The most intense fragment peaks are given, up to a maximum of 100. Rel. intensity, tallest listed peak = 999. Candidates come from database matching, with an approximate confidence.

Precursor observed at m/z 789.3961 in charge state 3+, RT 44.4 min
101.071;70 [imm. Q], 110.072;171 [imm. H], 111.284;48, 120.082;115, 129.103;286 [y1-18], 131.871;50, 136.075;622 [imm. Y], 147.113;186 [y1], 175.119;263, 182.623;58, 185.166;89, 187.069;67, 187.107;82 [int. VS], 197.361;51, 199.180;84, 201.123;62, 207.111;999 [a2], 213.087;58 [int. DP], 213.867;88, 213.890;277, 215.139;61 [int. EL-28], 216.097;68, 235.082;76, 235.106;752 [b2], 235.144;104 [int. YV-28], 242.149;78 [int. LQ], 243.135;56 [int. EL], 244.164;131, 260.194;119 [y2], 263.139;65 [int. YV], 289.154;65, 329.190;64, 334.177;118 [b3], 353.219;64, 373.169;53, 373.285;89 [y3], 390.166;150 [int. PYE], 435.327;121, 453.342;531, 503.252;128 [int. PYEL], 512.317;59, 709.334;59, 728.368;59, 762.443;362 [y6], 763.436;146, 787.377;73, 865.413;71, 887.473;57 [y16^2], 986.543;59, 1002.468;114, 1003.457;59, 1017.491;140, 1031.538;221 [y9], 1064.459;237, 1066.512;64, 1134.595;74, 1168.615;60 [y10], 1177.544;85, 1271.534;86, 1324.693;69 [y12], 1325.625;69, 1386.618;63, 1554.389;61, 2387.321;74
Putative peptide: AYVSGDLQAHGVHPGDPYELLK
Chance of being right: 90%
Lower-ranked matches: none
PTMs: none
Elemental formula: C107H160N28O33
Matched intensity: 55%
Backbone bonds with an ion: 10 of 21
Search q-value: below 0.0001
Protein match: Probable fatty acid methyltransferase Rv3720 (Rv3720, O69687)
Organism: Mycobacterium tuberculosis
Neutral mass: 2365.166 Da

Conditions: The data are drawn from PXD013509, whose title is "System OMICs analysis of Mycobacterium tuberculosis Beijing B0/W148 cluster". Source organism: Mycobacterium tuberculosis. Sample conditions: material: cells; medium: Middlebrook 7H9 with OADC; extract: whole-cell lysate, in-gel trypsin digest. The digest was prepared with trypsin. Run on Q Exactive.